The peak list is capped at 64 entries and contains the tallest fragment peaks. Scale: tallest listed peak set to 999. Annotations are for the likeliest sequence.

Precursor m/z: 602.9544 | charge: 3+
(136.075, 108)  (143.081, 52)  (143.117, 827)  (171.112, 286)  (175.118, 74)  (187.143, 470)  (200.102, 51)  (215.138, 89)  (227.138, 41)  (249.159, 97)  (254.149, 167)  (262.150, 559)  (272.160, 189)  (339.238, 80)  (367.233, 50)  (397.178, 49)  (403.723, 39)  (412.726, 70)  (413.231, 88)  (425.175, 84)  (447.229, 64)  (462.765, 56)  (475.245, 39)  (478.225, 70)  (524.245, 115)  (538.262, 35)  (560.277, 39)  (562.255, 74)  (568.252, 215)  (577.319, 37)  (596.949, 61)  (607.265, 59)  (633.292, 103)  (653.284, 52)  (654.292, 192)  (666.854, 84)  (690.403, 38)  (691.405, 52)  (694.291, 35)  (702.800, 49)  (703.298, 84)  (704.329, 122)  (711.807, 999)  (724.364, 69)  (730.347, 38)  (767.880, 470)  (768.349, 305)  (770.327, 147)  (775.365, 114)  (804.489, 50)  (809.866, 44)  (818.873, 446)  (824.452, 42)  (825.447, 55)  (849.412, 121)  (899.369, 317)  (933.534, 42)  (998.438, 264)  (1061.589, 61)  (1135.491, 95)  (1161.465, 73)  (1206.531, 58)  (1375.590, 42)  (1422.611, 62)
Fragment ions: y1 +R at 175.12; y2 +S at 262.15; y4 +TD at 478.23; y5 +E at 607.27; y6 +Y at 770.33; y7 +E at 899.37; y8 +V at 998.44; y9 +H at 1135.49; y9(2+) at 568.25; y10 +A at 1206.53; y11(2+) +T at 654.29; y12 +N(+0.98) at 1422.61; y12(2+) at 711.81; y13(2+) +I at 768.35; y14(2+) +T at 818.87; b2 +GI at 171.11; b3 +T at 272.16; y12-H2O(2+) at 702.80; y12-NH3(2+) at 703.30; y14-H2O(2+) at 809.87; b3-H2O at 254.15; b4-H2O at 367.23; a2 at 143.12; precursor-H2O(3+) at 596.95; int. IT-CO at 187.14; int. IT at 215.14; int. N(+0.98)TAH at 425.18; imm Y at 136.08
Potential peptides:
  GITIN(+0.98)TAHVEYETDSR (0.99)
Monoisotopic mass: 1805.8432 Da
Precursor mass error: -1.0 ppm
Share of listed intensity explained: 70%
Bonds covered: 13 of 15
Neutral mass: 1805.841 Da
Order not shown by the fragments: G1-I2, T13-D14

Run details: Experimental condition: organism: Synechococcus; treatment: cyanophage infection. Digestion enzyme: trypsin. Fragmentation was carried out by HCD, with Q Exactive as the instrument.